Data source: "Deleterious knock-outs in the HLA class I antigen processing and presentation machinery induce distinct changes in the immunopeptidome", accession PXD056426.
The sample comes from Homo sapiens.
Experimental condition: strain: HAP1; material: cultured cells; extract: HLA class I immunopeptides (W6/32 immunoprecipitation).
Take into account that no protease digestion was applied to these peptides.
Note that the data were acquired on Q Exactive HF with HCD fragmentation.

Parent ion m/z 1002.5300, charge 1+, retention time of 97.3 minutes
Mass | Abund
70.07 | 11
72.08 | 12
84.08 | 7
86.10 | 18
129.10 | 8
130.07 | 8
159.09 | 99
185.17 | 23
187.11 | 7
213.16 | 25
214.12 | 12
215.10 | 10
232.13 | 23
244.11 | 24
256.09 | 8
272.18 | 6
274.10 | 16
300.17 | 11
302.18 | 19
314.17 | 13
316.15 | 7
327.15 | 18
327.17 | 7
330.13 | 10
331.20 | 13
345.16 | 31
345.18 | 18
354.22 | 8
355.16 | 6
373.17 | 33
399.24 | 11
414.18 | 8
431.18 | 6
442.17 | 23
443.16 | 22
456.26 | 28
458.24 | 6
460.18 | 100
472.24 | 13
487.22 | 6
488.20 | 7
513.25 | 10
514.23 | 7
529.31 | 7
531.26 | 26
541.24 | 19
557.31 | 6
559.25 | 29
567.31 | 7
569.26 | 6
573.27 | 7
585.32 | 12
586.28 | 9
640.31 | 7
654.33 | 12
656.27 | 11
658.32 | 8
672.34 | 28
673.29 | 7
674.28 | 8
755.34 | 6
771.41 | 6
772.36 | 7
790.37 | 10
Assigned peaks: y2 (232.13), y3 (331.20), y7 (790.37), b2 (213.16), b3 (399.24), b4 (456.26), b5 (557.31), b6 (672.34), b7 (771.41), y2-H2O (214.12), y6-H2O (586.28), y7-H2O (772.36), b6-H2O (654.33), a2 (185.17), a5 (529.31), GTD-H2O internal (256.09), GTD internal (274.10), TDV internal (316.15), WGT-H2O internal (327.15), WGT internal (345.16), GTDV internal (373.17), IWGT internal (458.24), WGTD internal (460.18), imm(V) (72.08), imm(L/I) (86.10), imm(W) (159.09)
Interpretation: VIWGTDVNV
P(correct): 0.99
Next best: none
Mods: none
Elemental formula: C46H71N11O14
Calculated monoisotopic mass: 1001.5182 Da
Mass error: +4.5 ppm
Backbone bonds with an ion: 6 of 8
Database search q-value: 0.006
Protein: DNA replication licensing factor MCM4 (MCM4, P33991)
Residues: 151-159
Taxon: Homo sapiens
Neutral mass: 1001.523 Da
Residues the ladder does not order: V1-I2, N8-V9